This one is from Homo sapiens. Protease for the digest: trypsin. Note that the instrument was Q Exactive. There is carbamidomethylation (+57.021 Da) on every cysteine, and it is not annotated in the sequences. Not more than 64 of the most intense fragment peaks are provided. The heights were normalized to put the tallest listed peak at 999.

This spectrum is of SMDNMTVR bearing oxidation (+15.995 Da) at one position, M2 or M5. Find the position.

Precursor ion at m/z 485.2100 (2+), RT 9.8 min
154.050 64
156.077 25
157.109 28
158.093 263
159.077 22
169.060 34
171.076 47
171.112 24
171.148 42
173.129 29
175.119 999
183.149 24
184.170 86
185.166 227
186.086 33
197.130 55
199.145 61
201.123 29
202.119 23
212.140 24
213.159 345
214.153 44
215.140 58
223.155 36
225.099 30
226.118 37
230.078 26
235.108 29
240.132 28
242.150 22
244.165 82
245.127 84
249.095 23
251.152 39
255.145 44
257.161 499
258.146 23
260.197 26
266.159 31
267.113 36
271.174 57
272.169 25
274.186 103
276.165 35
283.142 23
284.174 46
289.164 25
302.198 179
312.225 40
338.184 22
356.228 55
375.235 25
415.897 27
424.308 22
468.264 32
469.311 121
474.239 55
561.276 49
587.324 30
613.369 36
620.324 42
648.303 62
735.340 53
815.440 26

The modification must be on M2, not on M5, to fit y5 at 620.324 and y6 at 735.340. Modification site M2, peptide SM(ox)DNMTVR.

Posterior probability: 98%
Labelled peaks: y1 = 175.119; y2-NH3 = 257.161; y1-NH3 = 158.093; y2 = 274.186; y4-NH3²⁺ = 245.127; y6 = 735.340; b2-CH4SO = 171.076; y5 = 620.324; internal-TV-CO = 173.129; internal-TV = 201.123; y1-H2O = 157.109; internal-DN = 230.078; y3 = 375.235